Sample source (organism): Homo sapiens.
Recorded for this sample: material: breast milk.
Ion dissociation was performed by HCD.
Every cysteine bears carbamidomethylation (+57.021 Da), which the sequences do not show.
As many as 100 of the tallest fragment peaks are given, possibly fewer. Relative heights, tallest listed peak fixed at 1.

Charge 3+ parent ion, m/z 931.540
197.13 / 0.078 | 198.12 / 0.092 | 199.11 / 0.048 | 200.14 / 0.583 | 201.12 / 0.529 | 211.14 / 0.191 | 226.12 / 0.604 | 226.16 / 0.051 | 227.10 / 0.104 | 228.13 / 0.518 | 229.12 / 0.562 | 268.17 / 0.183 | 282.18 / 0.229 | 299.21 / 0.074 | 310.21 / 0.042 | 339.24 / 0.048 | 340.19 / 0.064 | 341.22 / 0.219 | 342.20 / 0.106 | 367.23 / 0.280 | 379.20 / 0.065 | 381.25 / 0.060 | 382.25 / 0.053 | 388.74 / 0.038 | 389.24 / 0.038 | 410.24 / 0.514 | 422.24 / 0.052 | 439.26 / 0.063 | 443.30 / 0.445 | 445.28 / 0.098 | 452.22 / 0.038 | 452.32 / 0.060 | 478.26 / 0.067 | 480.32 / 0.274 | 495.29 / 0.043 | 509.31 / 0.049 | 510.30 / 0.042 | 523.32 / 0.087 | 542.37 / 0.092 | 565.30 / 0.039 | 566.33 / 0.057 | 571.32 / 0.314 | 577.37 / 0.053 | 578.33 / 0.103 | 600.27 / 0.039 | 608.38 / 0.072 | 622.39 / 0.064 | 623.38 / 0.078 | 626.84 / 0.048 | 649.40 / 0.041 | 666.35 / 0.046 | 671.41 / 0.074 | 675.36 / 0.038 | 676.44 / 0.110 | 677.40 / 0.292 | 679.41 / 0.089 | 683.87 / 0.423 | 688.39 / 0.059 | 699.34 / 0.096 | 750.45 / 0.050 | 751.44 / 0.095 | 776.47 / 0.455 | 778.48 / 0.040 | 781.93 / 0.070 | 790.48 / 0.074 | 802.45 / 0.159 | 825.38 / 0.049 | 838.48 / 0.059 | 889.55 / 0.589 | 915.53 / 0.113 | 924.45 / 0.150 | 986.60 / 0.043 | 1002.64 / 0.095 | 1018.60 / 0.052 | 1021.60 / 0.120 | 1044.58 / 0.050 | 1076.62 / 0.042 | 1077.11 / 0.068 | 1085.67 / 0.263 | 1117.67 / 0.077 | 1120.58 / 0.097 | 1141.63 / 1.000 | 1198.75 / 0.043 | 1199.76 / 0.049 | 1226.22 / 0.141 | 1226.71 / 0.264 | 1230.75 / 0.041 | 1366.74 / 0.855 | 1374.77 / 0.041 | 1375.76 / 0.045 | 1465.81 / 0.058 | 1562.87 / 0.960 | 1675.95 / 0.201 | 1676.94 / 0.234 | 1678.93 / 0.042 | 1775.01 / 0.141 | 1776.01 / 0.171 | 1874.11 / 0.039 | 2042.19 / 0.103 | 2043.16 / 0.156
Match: NILPLAQ(+0.98)PAVVLPVPQPEIMEVPKAK
Probability correct: 0.70
Other contenders: N(+0.98)ILPLAQPAVVLPVPQPEIMEVPKAK, 0.30
Same sequence; the site is what is uncertain.
Protein: Beta-casein (CSN2, P05814); Taxon: Homo sapiens
Fragment ions (top candidate): {"int PV": 197.13, "int PQ-CO": 198.12, "int Q(+0.98)P-CO": 199.11, "a2": 200.14, "y2-NH3": 201.12, "int LP": 211.14, "int PQ": 226.12, "int PK": 226.16, "int Q(+0.98)P": 227.10, "b2": 228.13, "int EV": 229.12, "int PAV": 268.17, "int PLA": 282.18, "int VLP": 310.21, "int PEI": 340.19, "b3": 341.22, "int PAVV": 367.23, "int PVPQ": 422.24, "y4": 443.30, "int PQPE": 452.22, "int PAVVL": 480.32, "y5": 542.37, "int PQPEI": 565.30, "y10 2+": 571.32, "int PAVVLP": 577.37, "int PEIME": 600.27, "b6": 622.39, "y11-NH3 2+": 626.84, "y6": 671.41, "y12-NH3 2+": 675.36, "y12 2+": 683.87, "int PEIMEV": 699.34, "b7": 751.44, "y14 2+": 781.93, "y7": 802.45, "y15 2+": 838.48, "y8": 915.53, "b10": 1018.60, "y19 2+": 1021.60, "y9": 1044.58, "y20-H2O 2+": 1077.11, "b11": 1117.67, "y10": 1141.63, "y23 2+": 1226.71, "b12": 1230.75, "y12": 1366.74, "y13": 1465.81, "y14": 1562.87, "y15": 1675.95, "y15 13C": 1676.94, "y16": 1775.01, "y16 13C": 1776.01, "y17": 1874.11, "y19": 2042.19}